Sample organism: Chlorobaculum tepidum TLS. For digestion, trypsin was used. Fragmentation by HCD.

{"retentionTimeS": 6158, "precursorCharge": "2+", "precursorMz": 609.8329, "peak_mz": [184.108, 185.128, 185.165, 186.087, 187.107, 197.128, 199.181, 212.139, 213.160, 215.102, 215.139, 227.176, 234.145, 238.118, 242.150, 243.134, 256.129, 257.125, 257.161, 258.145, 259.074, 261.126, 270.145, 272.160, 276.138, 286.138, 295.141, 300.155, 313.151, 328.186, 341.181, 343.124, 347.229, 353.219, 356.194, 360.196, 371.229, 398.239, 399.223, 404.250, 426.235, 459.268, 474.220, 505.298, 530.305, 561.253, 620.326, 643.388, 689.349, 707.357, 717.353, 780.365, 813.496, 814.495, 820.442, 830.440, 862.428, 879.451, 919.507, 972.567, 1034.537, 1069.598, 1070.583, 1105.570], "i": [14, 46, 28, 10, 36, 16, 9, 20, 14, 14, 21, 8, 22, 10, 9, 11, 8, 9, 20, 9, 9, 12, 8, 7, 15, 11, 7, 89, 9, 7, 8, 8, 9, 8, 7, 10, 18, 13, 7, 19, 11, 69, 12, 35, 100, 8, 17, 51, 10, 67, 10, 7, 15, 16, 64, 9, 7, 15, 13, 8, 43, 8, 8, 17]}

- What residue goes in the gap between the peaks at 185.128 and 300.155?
  Observed difference: 115.027. Matching residue: aspartate (D). Residue mass: 115.027.

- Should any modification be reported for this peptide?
  Nope.

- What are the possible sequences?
  LADVLSDTGLSK [0.99]

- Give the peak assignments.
  - b(2), 185.128
- y(2), 234.145
- int(GLS), 258.145
- a(3), 272.160
- int(ADV), 286.138
- b(3), 300.155
- int(DVL), 328.186
- y(3), 347.229
- a(4), 371.229
- b(4), 399.223
- y(4), 404.250
- y(5), 505.298
- y(6), 620.326
- y(7)-H2O, 689.349
- y(7), 707.357
- y(8), 820.442
- y(9), 919.507
- y(10), 1034.537
- y(11), 1105.570
Probable second peptide in the scan: VLM[Oxidation]KPATPGTGLIAGGAVR, 3+, precursor 609.02. Ions: b(2) 213.160, b(3) 360.196, y(5) 459.268, y(6) 530.305, y(7) 643.388, y(9) 813.496